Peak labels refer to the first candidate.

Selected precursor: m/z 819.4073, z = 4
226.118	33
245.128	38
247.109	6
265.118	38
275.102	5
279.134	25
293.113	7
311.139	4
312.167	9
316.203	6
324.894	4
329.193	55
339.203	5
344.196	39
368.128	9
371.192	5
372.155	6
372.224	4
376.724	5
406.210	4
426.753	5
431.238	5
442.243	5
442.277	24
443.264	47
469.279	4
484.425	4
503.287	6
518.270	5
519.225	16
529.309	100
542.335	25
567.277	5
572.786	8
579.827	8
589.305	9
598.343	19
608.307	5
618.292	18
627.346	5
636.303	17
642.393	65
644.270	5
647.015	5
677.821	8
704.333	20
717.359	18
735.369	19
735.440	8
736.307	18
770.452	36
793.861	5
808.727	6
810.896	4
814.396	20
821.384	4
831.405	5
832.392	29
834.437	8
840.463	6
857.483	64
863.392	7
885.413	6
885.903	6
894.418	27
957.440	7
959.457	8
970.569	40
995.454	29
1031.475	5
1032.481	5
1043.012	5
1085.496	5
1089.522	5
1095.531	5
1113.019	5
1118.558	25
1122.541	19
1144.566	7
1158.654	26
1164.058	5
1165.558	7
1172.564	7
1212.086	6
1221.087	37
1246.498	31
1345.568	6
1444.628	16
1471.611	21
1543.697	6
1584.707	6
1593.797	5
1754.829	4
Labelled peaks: 329.193 [y3]; 442.277 [y4]; 529.309 [y5]; 642.393 [y6]; 770.452 [y7]; 857.483 [y8]; 970.569 [y9]; 598.343 [y11^2]; 1043.012 [y18^2]; 1172.564 [y21^2]; 1221.087 [y22^2]; 814.396 [y22^3]; 293.113 [b2]; 636.303 [b5]; 735.369 [b6]; 834.437 [b7]; 312.167 [y3-NH3]; 376.724 [y7-H2O^2]; 840.463 [y8-NH3]; 1164.058 [y21-NH3^2]; 1212.086 [y22-H2O^2]; 275.102 [b2-H2O]; 372.155 [b3-H2O]; 519.225 [b4-H2O]; 618.292 [b5-H2O]; 717.359 [b6-H2O]; 265.118 [a2]; 608.307 [a5]; 226.118 [QP internal]; 245.128 [PF internal]; 339.203 [PQL internal]; 344.196 [PFV internal]; 443.264 [PFVV internal]; 542.335 [PFVVV internal]
Leading candidate: EYPFVVVPTGTMDERDDQPQLSQLSLPGR
Match probability: 0.99
Modifications: none
Theoretical neutral mass: 3273.5976 Da
Matched intensity: 61%
Bond coverage: 14 of 28
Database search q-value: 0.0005
Protein's organism: Synechocystis sp.
Measured neutral mass: 3273.600 Da
Stretches of unproven order: E1-Y2, P3-V5, T9-T11, M12-Q18, P19-Q20, P27-R29

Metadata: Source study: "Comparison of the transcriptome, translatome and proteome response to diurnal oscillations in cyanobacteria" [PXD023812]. Sample from Synechocystis sp. PCC 6803 substr. GT-I. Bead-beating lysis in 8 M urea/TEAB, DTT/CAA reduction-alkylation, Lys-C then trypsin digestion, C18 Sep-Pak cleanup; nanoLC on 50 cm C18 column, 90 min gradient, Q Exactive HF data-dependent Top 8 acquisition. Recorded for this sample: strain: PCC 6803 substrain GT-I; material: cells; medium: BG-11; setting: turbidostat photobioreactor, artificial day-night light regime, 7% CO2. The enzyme used for digestion was trypsin. These are HCD spectra acquired on Q Exactive HF.